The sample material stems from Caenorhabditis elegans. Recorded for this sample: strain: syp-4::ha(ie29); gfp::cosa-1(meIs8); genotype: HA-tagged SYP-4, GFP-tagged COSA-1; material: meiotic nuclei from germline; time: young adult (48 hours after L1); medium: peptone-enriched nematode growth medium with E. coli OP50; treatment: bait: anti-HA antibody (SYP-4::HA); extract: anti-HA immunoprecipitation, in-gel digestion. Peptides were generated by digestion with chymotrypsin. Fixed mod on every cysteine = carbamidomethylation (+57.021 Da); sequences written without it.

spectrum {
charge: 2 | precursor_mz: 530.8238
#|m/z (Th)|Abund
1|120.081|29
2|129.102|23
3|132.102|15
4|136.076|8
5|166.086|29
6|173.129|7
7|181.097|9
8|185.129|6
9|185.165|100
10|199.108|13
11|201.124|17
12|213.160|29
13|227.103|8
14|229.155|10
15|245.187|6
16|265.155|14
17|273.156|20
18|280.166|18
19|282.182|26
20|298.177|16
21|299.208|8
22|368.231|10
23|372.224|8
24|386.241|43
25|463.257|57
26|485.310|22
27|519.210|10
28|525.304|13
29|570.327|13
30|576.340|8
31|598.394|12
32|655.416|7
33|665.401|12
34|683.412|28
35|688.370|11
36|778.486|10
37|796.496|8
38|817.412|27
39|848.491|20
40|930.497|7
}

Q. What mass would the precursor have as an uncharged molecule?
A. By the relation M = (m/z − 1.00728) × 2, M is 1059.633 Da.

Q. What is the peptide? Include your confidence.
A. {"IVSGKIPTVF": "99%"}

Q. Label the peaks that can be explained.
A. 120.081 imm F | 166.086 y1 | 173.129 internal TV-CO | 181.097 internal PT-H2O | 185.165 a2 | 199.108 internal PT | 201.124 internal TV | 213.160 b2 | 265.155 y2 | 273.156 internal SGK | 280.166 internal PTV-H2O | 282.182 b3-H2O | 298.177 internal PTV | 299.208 internal GKI | 372.224 y7-H2O(2+) | 386.241 internal SGKI | 463.257 y4 | 485.310 b5 | 576.340 y5 | 598.394 b6 | 778.486 b8-H2O | 796.496 b8 | 848.491 y8

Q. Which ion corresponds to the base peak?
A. Identity of m/z 185.165: a2 - the first 2 residues (IV), charge 1+, minus CO.